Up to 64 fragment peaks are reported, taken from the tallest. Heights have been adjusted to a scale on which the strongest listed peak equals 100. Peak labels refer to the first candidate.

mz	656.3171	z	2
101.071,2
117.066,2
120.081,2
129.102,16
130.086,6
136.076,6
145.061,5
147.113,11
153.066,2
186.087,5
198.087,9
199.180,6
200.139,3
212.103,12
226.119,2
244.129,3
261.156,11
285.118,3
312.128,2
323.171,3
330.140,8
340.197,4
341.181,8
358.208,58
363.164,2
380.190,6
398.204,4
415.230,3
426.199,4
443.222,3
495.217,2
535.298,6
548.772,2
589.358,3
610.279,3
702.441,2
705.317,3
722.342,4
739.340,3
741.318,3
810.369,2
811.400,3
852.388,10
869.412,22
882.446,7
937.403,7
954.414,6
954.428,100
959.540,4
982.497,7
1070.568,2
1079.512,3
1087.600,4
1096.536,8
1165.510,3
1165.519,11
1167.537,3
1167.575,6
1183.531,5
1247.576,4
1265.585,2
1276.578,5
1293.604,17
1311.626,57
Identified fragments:
147.11  y1
261.16  y2
358.21  y3
495.22  y4
722.34  y6
869.41  y7
982.50  y8
1096.54  y9
548.77  y9^2+
1167.58  y10
145.06  b2
330.14  b4
443.22  b5
954.43  b9
1165.52  b11
129.10  y1-18
130.09  y1-17
244.13  y2-17
340.20  y3-18
341.18  y3-17
705.32  y6-17
852.39  y7-17
1079.51  y9-17
198.09  b3-18
312.13  b4-18
426.20  b5-17
937.40  b9-17
117.07  a2
415.23  a5
1311.63  precursor
186.09  internal AN
212.10  internal PN
120.08  imm(F)
Top hit: GSANIFNLDPNK + a sodium ion in place of a proton (+21.982 Da) (site open), probable
Protein: Type IX secretion system membrane protein PorP/SprF (Fjoh_3951, A5FCV6); Location: 118-129

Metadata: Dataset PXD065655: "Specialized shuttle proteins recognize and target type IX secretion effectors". The biological material was derived from Flavobacterium johnsoniae. Experimental condition: strain: CJ1827 (streptomycin-resistant derivative of ATCC 17061); material: cell lysate; medium: Casitone Yeast Extract (CYE); extract: anti-GFP co-immunoprecipitation after DSSO cross-linking. The enzyme used for digestion was trypsin. Instrument: Q Exactive Plus. Charge deconvolution was applied to those fragments whose charge was readable.